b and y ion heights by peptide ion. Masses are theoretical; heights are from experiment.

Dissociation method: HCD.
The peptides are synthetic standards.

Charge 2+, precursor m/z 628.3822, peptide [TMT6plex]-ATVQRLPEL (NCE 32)
(629.382 1.000) "b4",
(393.245 0.080) "b5²⁺",
(358.197 0.060) "y3",
(562.835 0.060) "b8²⁺",
(449.787 0.040) "b6²⁺",
(301.207 0.030) "b1",
(501.323 0.030) "b3",
(402.255 0.020) "b2",
(955.557 0.020) "y8",
(471.281 0.010) "y4"

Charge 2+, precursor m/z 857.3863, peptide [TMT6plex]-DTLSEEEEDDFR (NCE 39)
(322.187 1.000) "y2",
(345.197 0.210) "b1",
(175.119 0.180) "y1",
(437.214 0.150) "y3",
(446.245 0.150) "b2",
(775.404 0.120) "b5",
(559.329 0.110) "b3",
(904.446 0.110) "b6",
(646.361 0.090) "b4",
(1392.585 0.090) "b10",
(1369.575 0.070) "y11",
(552.241 0.050) "y4",
(1033.489 0.050) "b7",
(1277.558 0.050) "b9",
(681.284 0.040) "y5",
(810.326 0.040) "y6",
(939.369 0.040) "y7",
(1155.444 0.040) "y9",
(1068.412 0.020) "y8",
(1268.528 0.020) "y10"

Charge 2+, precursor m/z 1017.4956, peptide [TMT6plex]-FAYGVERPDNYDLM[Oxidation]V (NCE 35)
(828.896 1.000) "b12²⁺",
(829.380 0.710) "y14²⁺",
(632.830 0.650) "b9²⁺",
(377.239 0.310) "b1",
(448.276 0.270) "b2",
(885.438 0.180) "b13²⁺",
(611.339 0.130) "b3",
(668.361 0.130) "b4",
(767.429 0.130) "b5",
(896.472 0.130) "b6",
(526.790 0.100) "b7²⁺",
(689.851 0.070) "b10²⁺",
(265.122 0.050) "y2",
(771.383 0.040) "b11²⁺",
(1264.652 0.040) "b9",
(958.956 0.030) "b14²⁺",
(1052.573 0.030) "b7",
(1656.786 0.030) "b12",
(1657.753 0.030) "y14",
(1423.652 0.010) "y12"

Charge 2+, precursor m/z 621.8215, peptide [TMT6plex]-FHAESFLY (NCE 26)
(401.208 1.000) "b5²⁺",
(474.742 1.000) "b6²⁺",
(948.478 0.597) "b6",
(531.284 0.552) "b7²⁺",
(357.692 0.358) "b4²⁺",
(801.409 0.299) "b5",
(295.165 0.239) "y2",
(714.377 0.239) "b4",
(1061.562 0.134) "b7",
(182.081 0.119) "y1",
(585.335 0.104) "b3",
(514.298 0.090) "b2",
(377.239 0.015) "b1",
(442.234 0.015) "y3"

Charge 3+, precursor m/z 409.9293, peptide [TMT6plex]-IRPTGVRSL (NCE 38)
(531.325 1.000) "y5",
(250.181 0.658) "b2²⁺",
(729.425 0.575) "y7",
(632.373 0.466) "y6",
(427.276 0.452) "b6²⁺",
(377.742 0.438) "b5²⁺",
(132.102 0.247) "y1",
(443.267 0.247) "y8²⁺",
(219.134 0.219) "y2",
(474.303 0.178) "y4",
(375.235 0.164) "y3",
(365.216 0.082) "y7²⁺",
(499.355 0.041) "b2",
(349.232 0.027) "b4²⁺",
(505.327 0.027) "b7²⁺",
(754.477 0.027) "b5",
(853.546 0.027) "b6"

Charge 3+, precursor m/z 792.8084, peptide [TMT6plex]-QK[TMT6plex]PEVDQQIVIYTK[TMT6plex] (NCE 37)
(578.342 1.000) "b6²⁺",
(706.401 0.840) "b8²⁺",
(640.387 0.530) "y3",
(642.372 0.450) "b7²⁺",
(477.323 0.380) "y2",
(753.471 0.340) "y4",
(376.276 0.290) "y1",
(471.295 0.280) "b4²⁺",
(852.539 0.230) "y5",
(762.943 0.210) "b9²⁺",
(358.247 0.160) "b2²⁺",
(715.487 0.110) "b2",
(520.829 0.100) "b5²⁺",
(812.477 0.070) "b10²⁺",
(1155.677 0.070) "b6",
(965.623 0.060) "y6",
(1283.736 0.040) "b7",
(941.582 0.030) "b4",
(1411.795 0.030) "b8",
(1040.651 0.020) "b5",
(1093.682 0.020) "y7",
(1221.740 0.020) "y8",
(869.019 0.010) "b11²⁺"

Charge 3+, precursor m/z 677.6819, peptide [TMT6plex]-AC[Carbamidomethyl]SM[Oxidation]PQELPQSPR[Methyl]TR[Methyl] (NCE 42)
(548.270 1.000) "b3",
(695.305 0.870) "b4",
(435.251 0.670) "y7²⁺",
(189.135 0.520) "y1",
(869.495 0.490) "y7",
(491.793 0.460) "y8²⁺",
(461.238 0.430) "b2",
(301.207 0.410) "b1",
(668.870 0.290) "y11²⁺",
(557.352 0.130) "y4",
(279.180 0.120) "y4²⁺",
(290.182 0.110) "y2",
(644.384 0.090) "y5",
(322.696 0.080) "y5²⁺",
(982.579 0.080) "y8",
(772.442 0.070) "y6",
(556.315 0.050) "y9²⁺",
(1049.459 0.040) "b7",
(1111.622 0.040) "y9",
(1336.733 0.030) "y11",
(386.725 0.020) "y6²⁺"

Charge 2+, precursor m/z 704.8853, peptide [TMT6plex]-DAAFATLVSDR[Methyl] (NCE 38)
(705.377 1.000) "b5",
(189.135 0.430) "y1",
(345.197 0.200) "b1",
(487.271 0.160) "b3",
(806.425 0.150) "b6",
(416.234 0.120) "b2",
(634.340 0.120) "b4",
(704.394 0.100) "y6",
(1064.573 0.100) "y10",
(919.509 0.070) "b7",
(775.431 0.050) "y7",
(922.499 0.050) "y8",
(993.536 0.050) "y9",
(1220.636 0.040) "b10",
(391.194 0.030) "y3",
(1018.577 0.030) "b8",
(304.162 0.020) "y2",
(490.262 0.020) "y4",
(603.346 0.020) "y5",
(1105.609 0.010) "b9"